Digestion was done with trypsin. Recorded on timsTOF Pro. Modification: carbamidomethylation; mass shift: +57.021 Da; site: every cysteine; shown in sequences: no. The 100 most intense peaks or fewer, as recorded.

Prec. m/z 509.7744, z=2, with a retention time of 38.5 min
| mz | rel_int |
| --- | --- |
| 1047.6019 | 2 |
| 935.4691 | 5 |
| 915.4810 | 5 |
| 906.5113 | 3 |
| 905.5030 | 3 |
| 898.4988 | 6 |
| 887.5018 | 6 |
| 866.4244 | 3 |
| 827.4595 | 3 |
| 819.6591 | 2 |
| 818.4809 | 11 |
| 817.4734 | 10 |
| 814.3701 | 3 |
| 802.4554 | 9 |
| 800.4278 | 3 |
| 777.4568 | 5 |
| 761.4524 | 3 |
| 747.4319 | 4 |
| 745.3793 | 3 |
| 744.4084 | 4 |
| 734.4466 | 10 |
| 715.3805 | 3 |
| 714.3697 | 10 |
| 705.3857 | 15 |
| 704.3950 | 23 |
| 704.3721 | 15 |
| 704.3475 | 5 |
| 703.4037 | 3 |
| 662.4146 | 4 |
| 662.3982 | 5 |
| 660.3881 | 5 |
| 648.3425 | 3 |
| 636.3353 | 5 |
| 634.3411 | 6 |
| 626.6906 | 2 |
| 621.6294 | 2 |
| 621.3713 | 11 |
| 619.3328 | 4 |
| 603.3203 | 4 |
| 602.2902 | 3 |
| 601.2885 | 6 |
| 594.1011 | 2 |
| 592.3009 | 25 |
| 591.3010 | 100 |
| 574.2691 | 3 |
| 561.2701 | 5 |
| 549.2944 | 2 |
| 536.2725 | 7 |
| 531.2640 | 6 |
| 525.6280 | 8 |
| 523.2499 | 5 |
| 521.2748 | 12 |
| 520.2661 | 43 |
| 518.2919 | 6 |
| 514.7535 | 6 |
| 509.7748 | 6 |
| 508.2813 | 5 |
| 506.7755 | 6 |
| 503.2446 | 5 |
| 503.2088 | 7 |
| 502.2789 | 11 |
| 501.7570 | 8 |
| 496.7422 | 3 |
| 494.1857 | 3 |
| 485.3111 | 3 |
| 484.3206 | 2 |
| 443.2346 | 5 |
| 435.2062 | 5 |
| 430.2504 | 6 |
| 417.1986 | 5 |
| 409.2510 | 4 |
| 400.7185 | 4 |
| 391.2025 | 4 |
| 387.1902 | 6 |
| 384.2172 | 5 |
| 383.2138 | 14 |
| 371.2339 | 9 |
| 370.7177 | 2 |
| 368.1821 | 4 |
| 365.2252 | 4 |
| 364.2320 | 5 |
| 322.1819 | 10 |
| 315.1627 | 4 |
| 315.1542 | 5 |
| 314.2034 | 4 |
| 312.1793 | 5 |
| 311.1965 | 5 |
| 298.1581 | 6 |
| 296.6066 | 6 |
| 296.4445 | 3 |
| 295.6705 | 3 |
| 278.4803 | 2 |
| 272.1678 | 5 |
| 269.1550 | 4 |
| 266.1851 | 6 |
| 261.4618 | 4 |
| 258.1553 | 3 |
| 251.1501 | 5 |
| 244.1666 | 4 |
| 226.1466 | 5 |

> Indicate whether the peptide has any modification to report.
No, none to report.

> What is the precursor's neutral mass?
The calculation (m/z − 1.00728) × 2 returns 1017.534 Da.

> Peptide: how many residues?
Peptide length = 9 residues.

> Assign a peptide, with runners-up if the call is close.
NSLIAHAHR
Estimated probability: 0.99

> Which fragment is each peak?
- y_2, 312.1793
- internal SLI, 314.2034
- b_3, 315.1627
- y_3, 383.2138
- y_3 isotope, 384.2172
- y_7++, 409.2510
- internal AHAH, 417.1986
- y_4-NH3, 503.2446
- precursor++, 509.7748
- y_4, 520.2661
- y_5-NH3, 574.2691
- y_5, 591.3010
- y_5 isotope, 592.3009
- b_6, 636.3353
- y_6, 704.3950
- y_7, 817.4734
- y_7 isotope, 818.4809
- y_8-NH3, 887.5018

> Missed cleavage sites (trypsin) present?
There are none.

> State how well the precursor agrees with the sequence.
Theoretical m/z 509.7807; mass error -12.3 ppm.

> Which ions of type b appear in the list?
b3 and b6.

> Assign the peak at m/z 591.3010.
For m/z 591.3010, the assignment is y_5: the last 5 residues (AHAHR), charge 1+.